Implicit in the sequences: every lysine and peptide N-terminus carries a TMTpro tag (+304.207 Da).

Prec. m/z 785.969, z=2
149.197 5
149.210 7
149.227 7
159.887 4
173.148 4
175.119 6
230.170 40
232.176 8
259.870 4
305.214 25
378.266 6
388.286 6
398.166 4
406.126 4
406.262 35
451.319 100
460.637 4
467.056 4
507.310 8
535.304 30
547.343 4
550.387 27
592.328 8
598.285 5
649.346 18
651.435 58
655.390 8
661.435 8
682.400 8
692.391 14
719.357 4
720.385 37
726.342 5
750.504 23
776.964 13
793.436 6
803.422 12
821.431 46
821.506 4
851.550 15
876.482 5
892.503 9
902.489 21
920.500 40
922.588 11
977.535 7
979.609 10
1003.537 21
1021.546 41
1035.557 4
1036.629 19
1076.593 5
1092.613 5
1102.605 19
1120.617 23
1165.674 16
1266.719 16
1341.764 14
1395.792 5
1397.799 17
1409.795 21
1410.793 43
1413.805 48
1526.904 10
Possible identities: {"TEGGATVTVK": 0.99}
Modifications: only the fixed ones; Calculated mass: 1569.9223 Da; Cleavages seen: 9 of 9; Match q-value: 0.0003; Species: Mus musculus; Residues whose order the peaks leave open: none
Peak identities: [(451.319, "y1"), (550.387, "y2"), (651.435, "y3"), (750.504, "y4"), (851.550, "y5"), (922.588, "y6"), (979.609, "y7"), (1036.629, "y8"), (1165.674, "y9"), (406.262, "b1"), (535.304, "b2"), (592.328, "b3"), (649.346, "b4"), (720.385, "b5"), (821.431, "b6"), (920.500, "b7"), (1021.546, "b8"), (1120.617, "b9"), (803.422, "b6-H2O"), (902.489, "b7-H2O"), (1003.537, "b8-H2O"), (1102.605, "b9-H2O"), (378.266, "a1"), (507.310, "a2"), (692.391, "a5"), (793.436, "a6"), (892.503, "a7"), (1092.613, "a9"), (776.964, "prec-H2O++"), (305.214, "intact tag")]

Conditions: Origin (species): Mus musculus. The digest was prepared with trypsin. Instrument | Orbitrap Fusion Lumos.